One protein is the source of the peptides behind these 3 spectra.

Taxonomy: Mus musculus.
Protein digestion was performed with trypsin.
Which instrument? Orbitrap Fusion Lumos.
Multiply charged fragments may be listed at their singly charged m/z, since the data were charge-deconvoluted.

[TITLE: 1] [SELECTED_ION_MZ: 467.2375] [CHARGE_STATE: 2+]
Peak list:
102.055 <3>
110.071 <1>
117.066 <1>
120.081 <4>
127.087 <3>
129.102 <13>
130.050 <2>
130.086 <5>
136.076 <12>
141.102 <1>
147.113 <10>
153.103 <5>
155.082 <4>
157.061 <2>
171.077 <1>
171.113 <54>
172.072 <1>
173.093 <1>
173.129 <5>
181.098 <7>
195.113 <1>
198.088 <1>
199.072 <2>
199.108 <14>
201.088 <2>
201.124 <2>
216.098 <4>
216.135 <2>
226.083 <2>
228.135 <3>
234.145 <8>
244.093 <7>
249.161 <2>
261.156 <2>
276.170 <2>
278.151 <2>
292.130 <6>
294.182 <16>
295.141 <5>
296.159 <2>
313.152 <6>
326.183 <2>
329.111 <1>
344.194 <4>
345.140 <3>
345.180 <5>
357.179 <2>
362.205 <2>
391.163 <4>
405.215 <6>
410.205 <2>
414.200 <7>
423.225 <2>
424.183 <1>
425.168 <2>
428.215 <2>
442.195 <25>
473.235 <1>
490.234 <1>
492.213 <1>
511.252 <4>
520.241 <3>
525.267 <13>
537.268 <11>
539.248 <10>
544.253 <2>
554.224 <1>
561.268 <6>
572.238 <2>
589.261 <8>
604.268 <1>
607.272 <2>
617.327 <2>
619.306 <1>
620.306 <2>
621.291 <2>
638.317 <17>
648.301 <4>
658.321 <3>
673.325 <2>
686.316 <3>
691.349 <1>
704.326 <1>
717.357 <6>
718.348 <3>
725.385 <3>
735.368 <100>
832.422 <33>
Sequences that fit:
- TPPTNEFK | 0.99
Matched peaks: 735.37 (y6); 171.11 (a2); 832.42 (y7); 442.20 (PTNE internal); 638.32 (y5); 294.18 (y2); 199.11 (b2); 129.10 (y1-H2O); 537.27 (y4); 147.11 (y1); 539.25 (PPTNE internal); 589.26 (PTNEF internal); 181.10 (b2-H2O); 244.09 (NE internal); 313.15 (PTN internal); 405.22 (y3-H2O); 717.36 (y6-H2O); 130.09 (y1-NH3); 295.14 (PTN-H2O internal); 216.10 (TN internal); 511.25 (b5); 120.08 (Imm-F); 391.16 (NEF internal); 345.14 (TNE internal); 718.35 (y6-NH3); 102.06 (Imm-E); 520.24 (y4-NH3); 686.32 (PPTNEF internal); 226.08 (NE-H2O internal); 423.23 (y3); 621.29 (y5-NH3); 410.21 (PPTN internal); 620.31 (y5-H2O); 276.17 (y2-H2O); 296.16 (b3); 278.15 (b3-H2O); 198.09 (TN-H2O internal); 195.11 (PP internal); 492.21 (TNEF internal)

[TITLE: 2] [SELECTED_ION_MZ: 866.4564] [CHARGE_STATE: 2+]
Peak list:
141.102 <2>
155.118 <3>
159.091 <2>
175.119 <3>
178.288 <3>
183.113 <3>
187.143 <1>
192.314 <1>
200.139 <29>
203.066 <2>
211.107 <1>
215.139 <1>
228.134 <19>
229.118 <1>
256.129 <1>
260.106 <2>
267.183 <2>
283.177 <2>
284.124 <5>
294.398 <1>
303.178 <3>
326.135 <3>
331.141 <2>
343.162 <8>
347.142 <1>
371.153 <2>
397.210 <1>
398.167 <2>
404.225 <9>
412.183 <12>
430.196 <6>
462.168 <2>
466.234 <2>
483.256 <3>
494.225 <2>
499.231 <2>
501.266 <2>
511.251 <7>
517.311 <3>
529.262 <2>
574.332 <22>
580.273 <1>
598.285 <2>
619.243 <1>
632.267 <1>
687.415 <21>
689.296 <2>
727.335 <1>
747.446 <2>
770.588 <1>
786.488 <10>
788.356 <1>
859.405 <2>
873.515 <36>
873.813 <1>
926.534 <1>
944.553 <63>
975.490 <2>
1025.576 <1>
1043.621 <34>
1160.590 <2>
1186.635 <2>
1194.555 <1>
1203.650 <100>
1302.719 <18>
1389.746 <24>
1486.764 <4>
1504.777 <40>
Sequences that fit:
- NIDSVC(cam)VASVIGITGAR | 0.99
Matched peaks: 1203.65 (y12); 944.55 (y10); 1504.78 (y15); 873.52 (y9); 1043.62 (y11); 200.14 (a2); 1389.75 (y14); 574.33 (y6); 687.42 (y7); 228.13 (b2); 1302.72 (y13); 412.18 (b4-H2O); 786.49 (y8); 404.23 (y4); 343.16 (b3); 511.25 (b5-H2O); 430.20 (b4); 1486.76 (b15); 303.18 (y3); 326.14 (b3-NH3); 175.12 (y1); 517.31 (y5); 1186.64 (y12-NH3); 529.26 (b5); 260.11 (VC(cam) internal); 501.27 (a5); 462.17 (DSVC(cam) internal); 859.41 (b8); 331.14 (C(cam)VA internal); 689.30 (b6); 203.07 (DS internal); 187.14 (IT-CO internal); 788.36 (b7); 211.11 (b2-NH3); 926.53 (y10-H2O); 229.12 (ID internal); 215.14 (IT internal)

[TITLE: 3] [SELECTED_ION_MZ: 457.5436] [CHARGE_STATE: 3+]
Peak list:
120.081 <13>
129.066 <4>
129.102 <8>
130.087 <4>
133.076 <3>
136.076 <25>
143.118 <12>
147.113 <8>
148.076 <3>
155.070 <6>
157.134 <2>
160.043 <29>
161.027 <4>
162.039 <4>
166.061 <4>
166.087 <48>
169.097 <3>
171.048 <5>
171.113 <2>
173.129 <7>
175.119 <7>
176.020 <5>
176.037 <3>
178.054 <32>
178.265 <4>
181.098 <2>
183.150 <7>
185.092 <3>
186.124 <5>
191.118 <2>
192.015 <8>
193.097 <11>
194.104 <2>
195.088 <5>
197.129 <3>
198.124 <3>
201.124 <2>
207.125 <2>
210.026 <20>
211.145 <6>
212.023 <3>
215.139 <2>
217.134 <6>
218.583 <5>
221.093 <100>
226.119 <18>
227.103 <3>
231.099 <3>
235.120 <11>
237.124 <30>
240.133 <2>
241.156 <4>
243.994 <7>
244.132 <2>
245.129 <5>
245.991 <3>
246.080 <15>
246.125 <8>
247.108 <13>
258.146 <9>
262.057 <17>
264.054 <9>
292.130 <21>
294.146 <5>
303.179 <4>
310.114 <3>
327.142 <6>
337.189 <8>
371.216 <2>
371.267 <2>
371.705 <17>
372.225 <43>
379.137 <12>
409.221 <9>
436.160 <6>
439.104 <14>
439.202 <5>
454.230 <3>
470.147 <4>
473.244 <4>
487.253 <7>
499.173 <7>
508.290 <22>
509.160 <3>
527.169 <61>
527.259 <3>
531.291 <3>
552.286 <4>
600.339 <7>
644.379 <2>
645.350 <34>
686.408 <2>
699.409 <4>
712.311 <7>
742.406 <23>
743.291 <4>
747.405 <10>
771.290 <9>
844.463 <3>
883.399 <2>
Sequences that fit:
- HGDC(cam)GPFLDPQK | 0.99
Matched peaks: 527.17 (b5); 372.23 (y3); 120.08 (Imm-F); 747.41 (y6); 258.15 (y2-NH3); 771.29 (b7); 147.11 (y1); 129.10 (y1-H2O); 499.17 (a5); 600.34 (y5); 487.25 (y4); 195.09 (b2); 130.09 (y1-NH3); 470.15 (b4); 743.29 (a7); 473.24 (PFLD internal); 310.11 (b3); 844.46 (y7); 509.16 (b5-H2O); 454.23 (LDPQ internal); 244.13 (y4++)

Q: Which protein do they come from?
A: Scm polycomb group protein like 2 (Scml2, B1AVB3).

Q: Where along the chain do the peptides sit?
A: TPPTNEFK (34-41), NIDSVCVASVIGITGAR (53-69), HGDCGPFLDPQK (744-755).

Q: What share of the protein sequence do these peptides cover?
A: They cover 37 of 969 residues (4%).